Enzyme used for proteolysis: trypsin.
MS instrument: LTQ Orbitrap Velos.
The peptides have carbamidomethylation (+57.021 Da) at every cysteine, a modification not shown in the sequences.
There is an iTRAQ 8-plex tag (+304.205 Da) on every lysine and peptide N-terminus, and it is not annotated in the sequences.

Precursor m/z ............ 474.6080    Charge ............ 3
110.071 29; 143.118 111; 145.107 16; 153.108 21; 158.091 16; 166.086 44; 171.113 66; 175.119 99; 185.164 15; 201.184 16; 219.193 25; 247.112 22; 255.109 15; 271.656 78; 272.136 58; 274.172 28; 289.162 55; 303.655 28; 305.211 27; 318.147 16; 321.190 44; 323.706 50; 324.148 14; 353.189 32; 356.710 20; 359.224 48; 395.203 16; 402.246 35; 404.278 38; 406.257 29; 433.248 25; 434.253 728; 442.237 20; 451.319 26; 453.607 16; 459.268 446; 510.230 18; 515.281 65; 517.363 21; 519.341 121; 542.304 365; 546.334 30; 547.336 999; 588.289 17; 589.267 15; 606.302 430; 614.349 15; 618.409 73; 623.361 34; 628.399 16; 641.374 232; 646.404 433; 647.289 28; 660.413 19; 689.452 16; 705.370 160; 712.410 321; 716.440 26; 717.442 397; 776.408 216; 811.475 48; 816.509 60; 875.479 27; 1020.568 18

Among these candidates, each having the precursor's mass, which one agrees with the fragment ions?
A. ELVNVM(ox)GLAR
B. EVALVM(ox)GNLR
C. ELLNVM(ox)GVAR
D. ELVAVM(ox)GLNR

It is D, ELVAVM(ox)GLNR. The number of matched b and y ions is 6 for A, 11 for B, 7 for C and 16 for D.

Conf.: 0.99
Fragment ions:
m/z 175.119: y1
m/z 289.162: y2
m/z 402.246: y3
m/z 459.268: y4
m/z 606.302: y5
m/z 303.655: y5++
m/z 705.370: y6
m/z 353.189: y6++
m/z 776.408: y7
m/z 875.479: y8
m/z 434.253: b1
m/z 547.336: b2
m/z 646.404: b3
m/z 717.442: b4
m/z 816.509: b5
m/z 1020.568: b7
m/z 158.091: y1-NH3
m/z 272.136: y2-NH3
m/z 442.237: y4-NH3
m/z 542.304: y5-CH4SO
m/z 271.656: y5-CH4SO++
m/z 641.374: y6-CH4SO
m/z 321.190: y6-CH4SO++
m/z 712.410: y7-CH4SO
m/z 811.475: y8-CH4SO
m/z 628.399: b3-H2O
m/z 406.257: a1
m/z 519.341: a2
m/z 618.409: a3
m/z 689.452: a4
m/z 143.118: int. VA-CO
m/z 171.113: int. VA
m/z 247.112: int. VM(ox)
m/z 318.147: int. AVM(ox)
m/z 305.211: tag ion